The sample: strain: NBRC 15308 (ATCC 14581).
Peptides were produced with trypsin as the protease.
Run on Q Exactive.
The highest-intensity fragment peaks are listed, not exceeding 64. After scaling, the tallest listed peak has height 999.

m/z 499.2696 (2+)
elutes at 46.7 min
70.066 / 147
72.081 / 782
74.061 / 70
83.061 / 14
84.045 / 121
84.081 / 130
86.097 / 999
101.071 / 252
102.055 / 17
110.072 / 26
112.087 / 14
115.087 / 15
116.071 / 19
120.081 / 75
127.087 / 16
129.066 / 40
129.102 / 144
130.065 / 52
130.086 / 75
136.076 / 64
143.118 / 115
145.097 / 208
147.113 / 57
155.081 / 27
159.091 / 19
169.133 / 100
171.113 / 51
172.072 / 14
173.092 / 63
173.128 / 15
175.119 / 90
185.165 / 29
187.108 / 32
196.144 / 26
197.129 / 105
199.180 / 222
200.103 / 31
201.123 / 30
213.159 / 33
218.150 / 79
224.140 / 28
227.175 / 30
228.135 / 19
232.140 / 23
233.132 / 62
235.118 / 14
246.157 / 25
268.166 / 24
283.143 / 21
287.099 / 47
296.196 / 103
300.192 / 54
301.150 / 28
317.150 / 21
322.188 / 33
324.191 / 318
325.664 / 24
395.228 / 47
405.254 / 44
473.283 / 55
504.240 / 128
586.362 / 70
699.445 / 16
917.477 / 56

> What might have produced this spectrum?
{"(pyro)-QIVAVGNDAK": "secure"}

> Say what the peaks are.
imm(V) 72.081, a1 84.045, imm(K-NH3) 84.081, imm(L/I) 86.097, imm(Q) 101.071, y1-H2O 129.102, y1-NH3 130.086, internal-VA-CO 143.118, y1 147.113, internal-VA 171.113, internal-GN 172.072, internal-IV-CO 185.165, a2 197.129, y2-NH3 201.123, internal-IV 213.159, y2 218.150, internal-AVG 228.135, internal-GND 287.099, a3 296.196, b3 324.191, b4 395.228, y5 504.240

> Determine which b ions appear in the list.
b3 and b4.

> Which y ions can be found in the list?
y1, y2 and y5.

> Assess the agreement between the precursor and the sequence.
The deviation from the calculated m/z of 499.2693 is +0.6 ppm.

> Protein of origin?
Cell shape-determining protein MreB (mreB, A0A0B6ALH1), residues 43 to 52.